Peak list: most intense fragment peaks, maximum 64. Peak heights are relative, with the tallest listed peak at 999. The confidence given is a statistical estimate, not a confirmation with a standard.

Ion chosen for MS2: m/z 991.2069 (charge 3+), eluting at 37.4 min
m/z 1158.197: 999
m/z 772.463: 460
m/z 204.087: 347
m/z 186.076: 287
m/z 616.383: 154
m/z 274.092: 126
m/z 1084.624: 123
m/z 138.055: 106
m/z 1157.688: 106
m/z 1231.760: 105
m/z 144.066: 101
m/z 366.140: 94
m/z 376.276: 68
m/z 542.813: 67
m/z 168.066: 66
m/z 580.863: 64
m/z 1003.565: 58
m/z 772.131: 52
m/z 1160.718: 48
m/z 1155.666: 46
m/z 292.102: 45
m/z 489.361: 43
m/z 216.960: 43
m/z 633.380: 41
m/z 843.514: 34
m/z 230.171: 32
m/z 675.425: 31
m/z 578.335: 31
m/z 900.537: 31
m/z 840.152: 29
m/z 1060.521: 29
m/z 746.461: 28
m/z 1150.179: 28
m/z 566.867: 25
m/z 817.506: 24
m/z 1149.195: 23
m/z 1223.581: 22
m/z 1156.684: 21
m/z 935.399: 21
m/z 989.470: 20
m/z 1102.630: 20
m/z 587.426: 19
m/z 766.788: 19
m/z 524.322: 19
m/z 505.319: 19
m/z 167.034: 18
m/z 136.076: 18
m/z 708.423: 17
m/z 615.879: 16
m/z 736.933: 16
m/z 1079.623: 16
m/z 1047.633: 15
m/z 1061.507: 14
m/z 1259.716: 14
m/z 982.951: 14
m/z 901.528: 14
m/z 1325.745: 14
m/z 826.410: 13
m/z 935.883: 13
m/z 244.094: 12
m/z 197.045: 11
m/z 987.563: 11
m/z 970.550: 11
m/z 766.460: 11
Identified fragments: 138.055 is HexNAc fragment oxonium | 144.066 is HexNAc fragment oxonium | 168.066 is HexNAc-2H2O oxonium | 186.076 is HexNAc-H2O oxonium | 204.087 is HexNAc oxonium | 230.171 is intact tag | 274.092 is NeuAc-H2O oxonium | 292.102 is NeuAc oxonium | 366.140 is HexHexNAc oxonium | 376.276 is y1 | 489.361 is y2 | 524.322 is b5^2 | 542.813 is y9^2 | 578.335 is y10^2 | 580.863 is b6^2 | 587.426 is b1 | 616.383 is b7^2 | 675.425 is y4 | 708.423 is b9^2 | 736.933 is b10^2 | 746.461 is y5 | 772.463 is Y0^3 | 840.152 is Y1^3 | 843.514 is y6 | 900.537 is y7 | 970.550 is b15^2 | 987.563 is y8 | 1047.633 is b5 | 1084.624 is y9 | 1155.666 is y10 | 1158.197 is Y0^2 | 1160.718 is b6 | 1231.760 is b7 | 1259.716 is Y1^2 | 1325.745 is y12
ID: [TMT6plex]-K[TMT6plex]FQQGIAPS[Glycan:O-HexNAc1Hex1NeuAc1]GPAGELK[TMT6plex]
Conf.: 90%
Mods: a TMT 6/10/11-plex tag on the N-terminus, a TMT 6/10/11-plex tag on K1, O-linked sugar of composition HexNAc1Hex1NeuAc1 on S9 and a TMT 6/10/11-plex tag on K16; Molecular formula: C122[13C]12H218N25[15N]3O46; Error: +3.2 ppm; Order not fixed by the main ion series: F2-Q4, G13-E14

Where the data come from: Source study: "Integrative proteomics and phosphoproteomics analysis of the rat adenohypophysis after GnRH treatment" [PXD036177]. Organism(s): Rattus norvegicus. Sample conditions: material: adenohypophysis; multiplexed conditions: negative control and GnRH (gonadorelin) treated. The enzyme used for digestion was trypsin. MS instrument: Q Exactive HF | fragmentation: HCD.